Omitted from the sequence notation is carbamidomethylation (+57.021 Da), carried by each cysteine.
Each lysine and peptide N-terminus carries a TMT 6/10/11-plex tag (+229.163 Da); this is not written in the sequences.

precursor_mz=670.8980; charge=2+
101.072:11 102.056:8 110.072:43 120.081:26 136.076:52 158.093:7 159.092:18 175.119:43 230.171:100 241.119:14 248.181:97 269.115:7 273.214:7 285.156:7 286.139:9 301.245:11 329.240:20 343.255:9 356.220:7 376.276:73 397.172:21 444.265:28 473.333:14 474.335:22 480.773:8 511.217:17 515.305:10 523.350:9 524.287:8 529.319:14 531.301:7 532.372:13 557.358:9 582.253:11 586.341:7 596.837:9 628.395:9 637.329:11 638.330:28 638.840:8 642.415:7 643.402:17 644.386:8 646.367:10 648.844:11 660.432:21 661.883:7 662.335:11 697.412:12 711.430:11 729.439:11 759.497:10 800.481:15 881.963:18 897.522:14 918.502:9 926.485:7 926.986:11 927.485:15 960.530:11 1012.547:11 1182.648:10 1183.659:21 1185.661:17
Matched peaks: 120.081 -> imm F, 230.171 -> whole tag, 301.245 -> a1, 329.240 -> b1, 376.276 -> y1, 444.265 -> b2, 523.350 -> y2, 531.301 -> b3, 644.386 -> b4, 661.883 -> precursor-H2O²⁺, 697.412 -> y4, 897.522 -> y6, 1012.547 -> y7
First choice: VN[Deamidated]SLSSFK
Confidence in the match: 99%
Could also be: none in contention
PTMs: deamidation on N2; Monoisotopic mass: 1339.7753 Da; Precursor error: +4.6 ppm; Cleavages seen: 6 of 7; Observed mass: 1339.781 Da; Order not fixed by the main ion series: none

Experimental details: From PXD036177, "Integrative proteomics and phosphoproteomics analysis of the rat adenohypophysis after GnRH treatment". In terms of species, the sample is from Rattus norvegicus. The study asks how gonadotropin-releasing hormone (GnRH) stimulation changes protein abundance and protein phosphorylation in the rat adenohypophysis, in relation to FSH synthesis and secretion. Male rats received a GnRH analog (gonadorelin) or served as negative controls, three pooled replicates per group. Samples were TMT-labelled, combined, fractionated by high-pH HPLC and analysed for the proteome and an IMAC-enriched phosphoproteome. Recorded for this sample: material: adenohypophysis; multiplexed conditions: negative control and GnRH (gonadorelin) treated. Proteins were digested with trypsin. Spectra from Q Exactive HF, fragmentation method HCD.